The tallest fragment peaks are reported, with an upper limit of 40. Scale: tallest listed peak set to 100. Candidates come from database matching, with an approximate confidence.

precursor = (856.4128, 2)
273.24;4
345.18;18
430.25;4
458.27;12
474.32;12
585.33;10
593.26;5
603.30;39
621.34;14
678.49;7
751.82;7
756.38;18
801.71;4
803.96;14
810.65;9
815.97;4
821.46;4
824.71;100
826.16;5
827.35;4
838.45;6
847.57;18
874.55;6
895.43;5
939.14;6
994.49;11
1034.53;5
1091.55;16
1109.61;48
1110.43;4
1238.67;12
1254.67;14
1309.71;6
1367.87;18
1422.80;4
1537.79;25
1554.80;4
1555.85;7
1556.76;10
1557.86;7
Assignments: 474.32: y4; 603.30: y5 +E; 874.55: y8 +GVD; 1034.53: y9 +C[+57.0215]; 1091.55: y10 +G; 1254.67: y11 +Y; 1367.87: y12 +L; 345.18: b1 +[+229.1629]-D; 458.27: b2 +L; 621.34: b3 +Y; 678.49: b4 +G; 838.45: b5 +C[+57.0215]; 895.43: b6 +G; 994.49: b7 +V; 1109.61: b8 +D; 1238.67: b9 +E; 1309.71: b10 +A; 1422.80: b11 +I; 1537.79: b12 +D; 273.24: y2-NH3; 585.33: y5-H2O; 821.46: b5-NH3; 430.25: a2; 593.26: a3; 810.65: a5; 847.57: prec-H2O(2+); 1110.43: b8+i
Putative peptide: [+229.1629]-DLYGC[+57.0215]GVDEAIDR
Match confidence: confident, 99%
Next best: -
Chemical formula: C69[13C]4H115N18[15N]O26S; Matched intensity: 64%; Organism: Paratrimastix pyriformis

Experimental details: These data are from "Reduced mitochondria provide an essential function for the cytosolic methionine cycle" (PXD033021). Sample species: Paratrimastix pyriformis. Conditions of this sample: material: cells; tmt channels: differential centrifugation subcellular fractions (LOPIT). The peptides result from digestion with trypsin. MS/MS on Orbitrap Fusion, fragmentation by CID. The fragment scans are low resolution (about ±0.5 m/z).